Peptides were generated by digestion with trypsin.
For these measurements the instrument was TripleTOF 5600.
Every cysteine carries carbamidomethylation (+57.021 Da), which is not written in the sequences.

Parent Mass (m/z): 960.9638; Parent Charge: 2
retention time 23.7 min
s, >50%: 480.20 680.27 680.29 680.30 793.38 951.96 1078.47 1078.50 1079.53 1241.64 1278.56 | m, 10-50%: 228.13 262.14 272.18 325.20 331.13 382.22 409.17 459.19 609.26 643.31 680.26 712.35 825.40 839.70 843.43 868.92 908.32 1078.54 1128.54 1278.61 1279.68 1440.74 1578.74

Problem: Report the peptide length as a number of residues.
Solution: 19 residues long.

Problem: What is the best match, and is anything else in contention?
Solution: AISAGDQSIGDLIAEAM(+15.99)DK (0.99)

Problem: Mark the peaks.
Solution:
* 1078.50 = y10+
* 1241.64 = b13+
* 680.29 = y6+
* 793.38 = y7+
* 951.96 = p-H2O++
* 609.26 = y5+
* 843.43 = b9+
* 868.92 = y17++
* 1578.74 = y15+
* 1128.54 = b12+
* 825.40 = y16++
* 409.17 = y3+
* 331.13 = internal-DQS
* 643.31 = b7+
* 1278.61 = y12+
* 262.14 = y2+